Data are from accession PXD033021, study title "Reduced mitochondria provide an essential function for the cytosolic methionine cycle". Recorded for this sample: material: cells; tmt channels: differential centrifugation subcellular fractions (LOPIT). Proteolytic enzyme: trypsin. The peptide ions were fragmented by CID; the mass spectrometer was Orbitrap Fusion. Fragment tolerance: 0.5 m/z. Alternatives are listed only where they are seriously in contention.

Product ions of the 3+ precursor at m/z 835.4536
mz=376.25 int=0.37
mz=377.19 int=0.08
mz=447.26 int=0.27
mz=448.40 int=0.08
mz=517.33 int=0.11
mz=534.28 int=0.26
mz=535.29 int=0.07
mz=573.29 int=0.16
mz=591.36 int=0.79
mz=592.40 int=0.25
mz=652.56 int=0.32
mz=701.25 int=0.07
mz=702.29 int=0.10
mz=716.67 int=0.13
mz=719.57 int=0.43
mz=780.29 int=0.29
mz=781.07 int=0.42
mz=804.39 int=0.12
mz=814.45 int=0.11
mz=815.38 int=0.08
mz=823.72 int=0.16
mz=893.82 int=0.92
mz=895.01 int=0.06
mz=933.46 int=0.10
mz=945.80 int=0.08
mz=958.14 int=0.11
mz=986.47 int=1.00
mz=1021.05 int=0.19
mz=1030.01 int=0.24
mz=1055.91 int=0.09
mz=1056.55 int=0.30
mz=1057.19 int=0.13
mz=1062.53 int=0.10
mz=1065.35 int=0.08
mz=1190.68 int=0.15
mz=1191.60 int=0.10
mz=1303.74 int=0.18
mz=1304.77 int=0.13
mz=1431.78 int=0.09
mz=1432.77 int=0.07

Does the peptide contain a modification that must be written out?
Yes, the peptide is modified: a TMT 6/10/11-plex tag on the N-terminus and a TMT 6/10/11-plex tag on K19.

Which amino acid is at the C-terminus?
K (lysine).

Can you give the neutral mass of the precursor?
From (m/z − 1.00728) × 3 we get 2503.339 Da.

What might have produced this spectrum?
(tmt)-MGVTGEEEQLQQIIQGSAK(tmt), 0.99

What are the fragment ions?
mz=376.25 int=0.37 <y1>
mz=377.19 int=0.08 <y1 13C>
mz=447.26 int=0.27 <y2>
mz=448.40 int=0.08 <y2 13C>
mz=517.33 int=0.11 <b3>
mz=534.28 int=0.26 <y3>
mz=535.29 int=0.07 <y3 13C>
mz=573.29 int=0.16 <y4-H2O>
mz=591.36 int=0.79 <y4>
mz=592.40 int=0.25 <y4 13C>
mz=652.56 int=0.32 <b10(2+)>
mz=701.25 int=0.07 <unassigned>
mz=702.29 int=0.10 <unassigned>
mz=716.67 int=0.13 <b11(2+)>
mz=719.57 int=0.43 <y5>
mz=780.29 int=0.29 <b12(2+)>
mz=781.07 int=0.42 <unassigned>
mz=804.39 int=0.12 <b6>
mz=814.45 int=0.11 <y6-H2O>
mz=815.38 int=0.08 <unassigned>
mz=823.72 int=0.16 <unassigned>
mz=893.82 int=0.92 <b14(2+)>
mz=895.01 int=0.06 <unassigned>
mz=933.46 int=0.10 <b7>
mz=945.80 int=0.08 <unassigned>
mz=958.14 int=0.11 <unassigned>
mz=986.47 int=1.00 <b16(2+)>
mz=1021.05 int=0.19 <unassigned>
mz=1030.01 int=0.24 <b17(2+)>
mz=1055.91 int=0.09 <unassigned>
mz=1056.55 int=0.30 <unassigned>
mz=1057.19 int=0.13 <unassigned>
mz=1062.53 int=0.10 <b8>
mz=1065.35 int=0.08 <b18(2+)>
mz=1190.68 int=0.15 <b9>
mz=1191.60 int=0.10 <b9 13C>
mz=1303.74 int=0.18 <b10>
mz=1304.77 int=0.13 <b10 13C>
mz=1431.78 int=0.09 <b11>
mz=1432.77 int=0.07 <b11 13C>

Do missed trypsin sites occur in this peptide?
The peptide contains none.

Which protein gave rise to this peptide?
Alcohol dehydrogenase (PAPYR_3898, A0ABQ8UKW2), residues 391 to 409.